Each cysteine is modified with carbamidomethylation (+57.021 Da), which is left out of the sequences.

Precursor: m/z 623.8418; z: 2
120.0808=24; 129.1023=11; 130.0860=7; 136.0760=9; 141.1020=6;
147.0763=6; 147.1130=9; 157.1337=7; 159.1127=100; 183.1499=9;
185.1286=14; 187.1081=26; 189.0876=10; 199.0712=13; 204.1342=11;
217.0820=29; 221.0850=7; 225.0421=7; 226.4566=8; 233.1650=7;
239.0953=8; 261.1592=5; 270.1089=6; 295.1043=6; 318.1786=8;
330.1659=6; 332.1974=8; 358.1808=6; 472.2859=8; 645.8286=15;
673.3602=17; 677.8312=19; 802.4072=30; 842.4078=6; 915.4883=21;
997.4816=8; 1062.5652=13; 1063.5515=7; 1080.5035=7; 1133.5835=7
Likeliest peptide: IAFLESNPVTR
Match confidence: 99%
PTMs: none; Precursor mass error: -2.2 ppm; Intensity explained: 29%; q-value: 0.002; Observed mass: 1245.669 Da; Residues whose order the peaks leave open: S6-N7, P8-R11
Fragment annotation:
472.2859	y4
673.3602	y6
802.4072	y7
915.4883	y8
1062.5652	y9
1133.5835	y10
185.1286	b2
332.1974	b3
157.1337	a2
330.1659	internal LES
120.0808	imm. F

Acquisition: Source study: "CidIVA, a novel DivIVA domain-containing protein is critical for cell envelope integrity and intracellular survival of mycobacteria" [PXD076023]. For digestion, trypsin was used. Acquired on orbitrap with HCD.